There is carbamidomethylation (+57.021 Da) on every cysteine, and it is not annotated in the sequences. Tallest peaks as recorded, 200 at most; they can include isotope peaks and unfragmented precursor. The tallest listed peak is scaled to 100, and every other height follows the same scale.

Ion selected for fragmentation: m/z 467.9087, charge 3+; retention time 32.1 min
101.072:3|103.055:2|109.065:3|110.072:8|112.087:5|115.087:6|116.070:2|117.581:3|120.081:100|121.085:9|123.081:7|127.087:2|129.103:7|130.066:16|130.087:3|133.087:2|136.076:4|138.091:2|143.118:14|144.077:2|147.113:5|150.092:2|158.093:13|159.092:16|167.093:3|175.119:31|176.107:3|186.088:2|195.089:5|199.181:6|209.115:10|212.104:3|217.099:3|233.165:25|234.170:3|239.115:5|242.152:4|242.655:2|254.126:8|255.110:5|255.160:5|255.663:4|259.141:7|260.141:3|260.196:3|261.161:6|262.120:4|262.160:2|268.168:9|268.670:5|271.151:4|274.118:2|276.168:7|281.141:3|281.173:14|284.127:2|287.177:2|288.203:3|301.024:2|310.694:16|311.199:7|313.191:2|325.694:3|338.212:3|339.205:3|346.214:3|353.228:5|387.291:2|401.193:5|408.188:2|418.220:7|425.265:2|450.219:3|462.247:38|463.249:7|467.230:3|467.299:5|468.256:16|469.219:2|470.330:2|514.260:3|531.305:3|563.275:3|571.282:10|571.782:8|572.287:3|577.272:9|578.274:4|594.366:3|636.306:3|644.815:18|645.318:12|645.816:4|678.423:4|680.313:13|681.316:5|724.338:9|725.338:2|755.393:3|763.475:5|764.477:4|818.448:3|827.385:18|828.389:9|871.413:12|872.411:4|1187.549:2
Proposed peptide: LFNRFFDWTR (confidence 0.99)
PTMs: none
Mass error: +3.8 ppm
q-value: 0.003
Protein: Multidrug efflux system protein (NITMOv2_0025, A0A0K2G6J6)
Position in protein: 513-522
Species: Nitrospira moscoviensis
Measured neutral mass: 1400.704 Da
Stretches of unproven order: none
Fragment assignments: 175.119 is y1 +R, 276.168 is y2 +T, 462.247 is y3 +W, 577.272 is y4 +D, 724.338 is y5 +F, 871.413 is y6 +F, 514.260 is y7++ +R, 571.282 is y8++ +N, 644.815 is y9++ +F, 261.161 is b2 +LF, 531.305 is b4 +NR, 158.093 is y1-NH3, 259.141 is y2-NH3, 636.306 is y9-NH3++, 233.165 is a2, 262.120 is internal-FN, 271.151 is internal-NR, 418.220 is internal-FNR, 112.087 is imm R-NH3, 120.081 is imm F, 159.092 is imm W, 121.085 is imm F M+1, 234.170 is a2 M+1, 463.249 is y3 M+1, 571.782 is y8++ M+1, 572.287 is y8++ M+2, 578.274 is y4 M+1, 645.318 is y9++ M+1, 645.816 is y9++ M+2, 725.338 is y5 M+1, 872.411 is y6 M+1

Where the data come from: The sample was taken from Nitrospira moscoviensis. The sample: strain: M-1; genome: NZ_CP011801.1; material: cells; medium: NOB mineral salts medium with nitrite; setting: membrane bioreactor, steady state; extract: membrane protein fraction (DDM solubilised). Digestion enzyme: trypsin. The instrument was Q Exactive.